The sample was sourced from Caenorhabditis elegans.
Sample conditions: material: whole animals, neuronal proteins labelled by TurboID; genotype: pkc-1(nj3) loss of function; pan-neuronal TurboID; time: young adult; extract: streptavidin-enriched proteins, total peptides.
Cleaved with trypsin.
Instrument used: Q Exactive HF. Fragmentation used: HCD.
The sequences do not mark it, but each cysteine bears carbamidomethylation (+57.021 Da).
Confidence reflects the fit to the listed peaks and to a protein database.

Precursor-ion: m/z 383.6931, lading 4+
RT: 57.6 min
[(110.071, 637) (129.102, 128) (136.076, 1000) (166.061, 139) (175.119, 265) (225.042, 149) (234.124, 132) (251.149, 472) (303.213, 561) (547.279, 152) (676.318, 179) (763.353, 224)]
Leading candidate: IIHGQGYSEEDKR (very likely, 85%) or another sequence or form (long shot, 15%)
Monoisotopic mass: 1530.7427 Da; Error: +0.4 ppm; Bonds covered: 5 of 12; Order not fixed by the main ion series: I1-Y7, E10-D11
Peak identities: immonium H (110.071), immonium Y (136.076), y1 (175.119), internal IH (251.149), y2 (303.213), y4 (547.279), y5 (676.318), y6 (763.353)